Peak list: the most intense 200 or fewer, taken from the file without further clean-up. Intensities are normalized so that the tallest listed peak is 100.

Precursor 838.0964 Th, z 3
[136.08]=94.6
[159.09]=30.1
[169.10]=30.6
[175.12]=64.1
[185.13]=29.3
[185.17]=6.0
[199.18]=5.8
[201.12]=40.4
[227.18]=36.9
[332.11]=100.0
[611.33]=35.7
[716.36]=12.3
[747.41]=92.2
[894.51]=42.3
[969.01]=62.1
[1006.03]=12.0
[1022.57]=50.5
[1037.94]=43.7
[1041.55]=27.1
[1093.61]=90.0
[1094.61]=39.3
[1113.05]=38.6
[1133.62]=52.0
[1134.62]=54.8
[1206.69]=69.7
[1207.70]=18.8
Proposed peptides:
#1 TDDVAGDGTTTATVLAQALVHEGLR at M+1 | probable
Calculated mass: 2510.2613 Da
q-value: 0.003
Observed mass: 2511.267 Da (M+1 peak)
Ion assignments:
175.12 y1
611.33 y5
894.51 y8
1022.57 y9
1093.61 y10
1206.69 y11
332.11 b3
185.13 int LA
201.12 int TV
1094.61 y10 isotope
1207.70 y11 isotope

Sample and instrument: The enzyme used for digestion was trypsin. Measurements were performed with Q Exactive as the instrument.